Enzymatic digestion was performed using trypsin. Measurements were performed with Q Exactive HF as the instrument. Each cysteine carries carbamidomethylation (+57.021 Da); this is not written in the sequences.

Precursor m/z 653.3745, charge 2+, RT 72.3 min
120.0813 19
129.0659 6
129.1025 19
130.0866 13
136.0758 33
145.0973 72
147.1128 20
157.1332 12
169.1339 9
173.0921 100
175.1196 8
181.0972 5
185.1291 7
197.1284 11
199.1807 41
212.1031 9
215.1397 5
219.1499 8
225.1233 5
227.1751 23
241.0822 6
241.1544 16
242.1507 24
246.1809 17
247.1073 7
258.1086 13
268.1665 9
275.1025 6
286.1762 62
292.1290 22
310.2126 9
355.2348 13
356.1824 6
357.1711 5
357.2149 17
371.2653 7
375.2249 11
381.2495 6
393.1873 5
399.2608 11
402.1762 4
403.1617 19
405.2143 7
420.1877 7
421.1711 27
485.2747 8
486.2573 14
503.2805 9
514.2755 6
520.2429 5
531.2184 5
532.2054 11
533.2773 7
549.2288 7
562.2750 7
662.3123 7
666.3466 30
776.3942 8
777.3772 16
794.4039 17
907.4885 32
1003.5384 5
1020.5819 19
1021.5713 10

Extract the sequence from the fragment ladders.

The precursor ion (m/z 653.3745, charge 2+) has a neutral mass of 1304.734 Da.

Here is the y series, read from the C-terminus and starting from water plus a proton (19.018):
y1 147.1128: +128.0950 = K
y2 246.1809: +99.0681 = V
y3 375.2249: +129.0440 = E
y4 503.2805: +128.0556 = Q
y5 666.3466: +163.0661 = Y
y6 794.4039: +128.0573 = Q
y7 907.4885: +113.0846 = L/I
y8 1020.5819: +113.0934 = L/I
Step from the last y ion to MH+: 285.16 = possibly E + R, or V + W

Start at 1.007 (a proton) and follow the b series from the N-terminus:
b2 173.0921: +172.0848 = possibly A + T
b3 286.1762: +113.0841 = L/I
b4 399.2608: +113.0846 = L/I

Reading, N- to C-terminus: <172.0848>LLLQYQEVK (unresolved stretches are given as masses). Any L could be I.

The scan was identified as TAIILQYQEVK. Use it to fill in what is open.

TA accounts for the 172.0848 gap (calc. 172.085).
Whole peptide: calculated 1304.734 Da, measured 1304.734.

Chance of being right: 99%
Peak labels: y1 147.1128, y2 246.1809, y3 375.2249, y4 503.2805, y5 666.3466, y6 794.4039, y7 907.4885, y8 1020.5819, b2 173.0921, b3 286.1762, b4 399.2608, y1-H2O 129.1025, y1-NH3 130.0866, y3-H2O 357.2149, y4-H2O 485.2747, y4-NH3 486.2573, y6-H2O 776.3942, y6-NH3 777.3772, y8-NH3 1003.5384, b3-H2O 268.1665, b4-H2O 381.2495, a2 145.0973, a4 371.2653, int AI-CO 157.1332, int AI 185.1291, int II-CO 199.1807, int II 227.1751, int LQ 242.1507, int QE 258.1086, int QY 292.1290, int ILQ 355.2348, int YQE-H2O 403.1617, int LQY 405.2143, int QYQ 420.1877, int YQE 421.1711, int YQEV 520.2429, int QYQE 549.2288, immonium Y 136.0758